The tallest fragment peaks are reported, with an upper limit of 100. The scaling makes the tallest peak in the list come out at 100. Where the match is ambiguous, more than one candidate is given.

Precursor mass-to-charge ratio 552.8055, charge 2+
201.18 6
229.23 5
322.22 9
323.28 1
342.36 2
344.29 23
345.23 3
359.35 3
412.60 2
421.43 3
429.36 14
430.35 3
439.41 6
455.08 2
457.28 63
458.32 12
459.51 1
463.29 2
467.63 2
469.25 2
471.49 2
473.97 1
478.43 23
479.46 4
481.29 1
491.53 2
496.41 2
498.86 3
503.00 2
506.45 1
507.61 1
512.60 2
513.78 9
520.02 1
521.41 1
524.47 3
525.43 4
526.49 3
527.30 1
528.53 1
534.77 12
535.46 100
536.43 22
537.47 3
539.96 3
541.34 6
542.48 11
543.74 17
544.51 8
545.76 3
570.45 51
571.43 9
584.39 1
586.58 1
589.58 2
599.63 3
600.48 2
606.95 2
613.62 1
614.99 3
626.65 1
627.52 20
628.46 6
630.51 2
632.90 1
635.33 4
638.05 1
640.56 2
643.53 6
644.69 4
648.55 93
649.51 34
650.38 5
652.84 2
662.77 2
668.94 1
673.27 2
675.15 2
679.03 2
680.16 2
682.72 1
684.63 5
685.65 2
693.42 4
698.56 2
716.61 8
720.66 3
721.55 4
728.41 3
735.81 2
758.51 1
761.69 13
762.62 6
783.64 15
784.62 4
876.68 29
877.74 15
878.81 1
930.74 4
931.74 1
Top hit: DLDIIGGVFR
Reliability: firm
Chemical formula: C50H81N13O15
Monoisotopic mass: 1103.5975 Da
Precursor error: -1.0 ppm
Explained intensity: 78%
Backbone bonds with an ion: 8 of 9
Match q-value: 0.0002
Protein: Uncharacterized protein (SELMODRAFT_74924, D8QP70)
Taxon: Selaginella moellendorffii
Order taken from the database: D1-L2
Fragment annotation: a_2 (201.18), b_2 (229.23), y_2 (322.22), b_3 (344.29), y_3 (421.43), a_4 (429.36), b_4-18 (439.41), b_4 (457.28), b_4 M+1 (458.32), y_4 (478.43), y_4 M+1 (479.46), y_5 (535.46), y_5 M+1 (536.43), a_5 (542.48), precursor-18^2 (543.74), b_5 (570.45), b_5 M+1 (571.43), b_6 (627.52), b_6 M+1 (628.46), y_6 (648.55), y_6 M+1 (649.51), b_7 (684.63), b_7 M+1 (685.65), y_7 (761.69), y_7 M+1 (762.62), b_8 (783.64), b_8 M+1 (784.62), y_8 (876.68), y_8 M+1 (877.74), b_9 (930.74), b_9 M+1 (931.74)

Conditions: The specimen is from Selaginella moellendorffii. The protease here was trypsin. The instrument in this experiment was Orbitrap Fusion Lumos. Fragment tolerance: 0.5 m/z.